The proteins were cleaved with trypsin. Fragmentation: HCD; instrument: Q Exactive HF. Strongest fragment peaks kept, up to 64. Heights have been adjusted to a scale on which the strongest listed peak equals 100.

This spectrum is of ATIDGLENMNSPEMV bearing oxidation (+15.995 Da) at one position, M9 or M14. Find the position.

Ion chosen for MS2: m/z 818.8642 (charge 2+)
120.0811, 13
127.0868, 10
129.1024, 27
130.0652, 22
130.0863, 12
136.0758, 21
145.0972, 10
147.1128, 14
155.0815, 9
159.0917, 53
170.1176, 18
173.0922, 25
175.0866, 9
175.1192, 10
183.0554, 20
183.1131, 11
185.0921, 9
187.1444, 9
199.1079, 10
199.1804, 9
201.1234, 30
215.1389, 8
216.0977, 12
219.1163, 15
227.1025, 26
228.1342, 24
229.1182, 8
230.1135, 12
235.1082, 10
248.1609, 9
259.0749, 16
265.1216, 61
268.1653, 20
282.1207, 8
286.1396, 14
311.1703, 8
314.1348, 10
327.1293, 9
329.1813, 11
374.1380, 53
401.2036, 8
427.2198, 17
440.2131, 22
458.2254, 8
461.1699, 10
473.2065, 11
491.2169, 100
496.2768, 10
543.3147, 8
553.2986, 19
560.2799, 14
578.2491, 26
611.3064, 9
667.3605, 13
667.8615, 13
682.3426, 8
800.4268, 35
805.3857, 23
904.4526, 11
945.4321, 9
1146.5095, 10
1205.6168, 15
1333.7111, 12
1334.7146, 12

Compatible with y2 at 265.1216, y4 at 491.2169 and y5 at 578.2491: M14. Not compatible: M9. The peptide is ATIDGLENMNSPEM[Oxidation]V, with the modification on M14.

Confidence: 0.99
Peak assignments:
265.12: y2 +M[Oxidation]V
491.22: y4 +PE
578.25: y5 +S
173.09: b2 +AT
401.20: b4 +ID
458.23: b5 +G
945.43: b9
1146.51: b11 +NS
201.12: y2-64
427.22: y4-64
473.21: y4-18
155.08: b2-18
268.17: b3-18
440.21: b5-18
553.30: b6-18
682.34: b7-18
145.10: a2
286.14: internal IDG
314.13: internal SPE
374.14: internal PEM[Oxidation]
461.17: internal SPEM[Oxidation]